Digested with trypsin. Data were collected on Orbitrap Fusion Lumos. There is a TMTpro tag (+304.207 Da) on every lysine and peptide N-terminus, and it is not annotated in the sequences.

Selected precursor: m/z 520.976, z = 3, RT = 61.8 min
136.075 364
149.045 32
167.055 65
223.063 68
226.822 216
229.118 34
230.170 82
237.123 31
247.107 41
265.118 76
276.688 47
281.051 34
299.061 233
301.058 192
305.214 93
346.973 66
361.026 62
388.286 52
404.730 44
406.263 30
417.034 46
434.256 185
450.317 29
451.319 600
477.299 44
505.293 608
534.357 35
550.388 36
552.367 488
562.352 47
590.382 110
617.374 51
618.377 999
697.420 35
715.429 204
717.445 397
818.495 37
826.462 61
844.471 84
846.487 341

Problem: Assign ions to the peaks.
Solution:
y1+ +K 451.319
y2+ +T 552.367
y2++ 276.688
y3+ +Y 715.429
y4+ +E 844.471
b1+ +E 434.256
b2+ +A 505.293
b3+ +L 618.377
b4+ +V 717.445
b5+ +E 846.487
y2-H2O+ 534.357
y3-H2O+ 697.420
y4-H2O+ 826.462
a1+ 406.263
a2+ 477.299
a3+ 590.382
a5+ 818.495
int(VE) 229.118
int(YT-CO) 237.123
int(YT-H2O) 247.107
int(YT) 265.118
imm Y 136.075
whole tag 305.214

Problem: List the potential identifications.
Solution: EALVEYTK
P(correct): 0.99

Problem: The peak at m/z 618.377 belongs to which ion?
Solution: It is b3+ at m/z 618.377: the first 3 residues (EAL), charge 1+.

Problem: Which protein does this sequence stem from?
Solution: DUF4142 domain-containing protein (Bd0172, Q6MRB8), residues 33 to 40.

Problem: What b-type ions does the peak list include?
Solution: b1, b2, b3, b4 and b5.